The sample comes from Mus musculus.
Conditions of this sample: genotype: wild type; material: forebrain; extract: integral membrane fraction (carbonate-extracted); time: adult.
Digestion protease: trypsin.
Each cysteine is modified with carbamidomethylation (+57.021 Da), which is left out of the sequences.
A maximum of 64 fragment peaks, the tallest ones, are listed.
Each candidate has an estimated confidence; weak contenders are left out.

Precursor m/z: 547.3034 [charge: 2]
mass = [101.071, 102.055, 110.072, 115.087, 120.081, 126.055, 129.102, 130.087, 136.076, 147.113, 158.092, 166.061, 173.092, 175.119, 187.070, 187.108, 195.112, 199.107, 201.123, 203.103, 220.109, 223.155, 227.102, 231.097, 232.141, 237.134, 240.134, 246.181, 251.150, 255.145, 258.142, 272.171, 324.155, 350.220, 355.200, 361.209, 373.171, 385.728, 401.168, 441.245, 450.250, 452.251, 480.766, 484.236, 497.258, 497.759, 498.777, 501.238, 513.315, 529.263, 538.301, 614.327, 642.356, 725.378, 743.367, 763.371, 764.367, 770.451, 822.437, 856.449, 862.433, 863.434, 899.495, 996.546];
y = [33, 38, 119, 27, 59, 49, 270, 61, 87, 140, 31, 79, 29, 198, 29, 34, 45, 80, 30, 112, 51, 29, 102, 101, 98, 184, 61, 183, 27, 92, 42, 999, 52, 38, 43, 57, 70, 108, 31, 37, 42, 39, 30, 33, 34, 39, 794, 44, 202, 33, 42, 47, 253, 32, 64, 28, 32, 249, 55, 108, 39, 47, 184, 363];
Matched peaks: imm(E) (102.055), y1-NH3 (158.092), y1 (175.119), internal EG (187.070), b2 (195.112), internal PE-CO (199.107), internal PE (227.102), internal EK-H2O (240.134), y2-NH3 (255.145), internal EK (258.142), y2 (272.171), b3 (324.155), internal PEK (355.200), y7++ (385.728), y8-H2O++ (441.245), y8++ (450.250), b4 (452.251), internal PEKE (484.236), y9++ (498.777), y5 (513.315), precursor-H2O++ (538.301), y6 (642.356), y7 (770.451), b8 (822.437), y8 (899.495), y9 (996.546)
Likeliest peptide: PPEKEGALPR
Match confidence: almost certain
Theoretical neutral mass: 1092.5928 Da
Mass error: -0.5 ppm
Matched intensity: 62%
Precursor neutral mass: 1092.592 Da
Termini: one end was not made by the enzyme
Residues the ladder does not order: G6-L8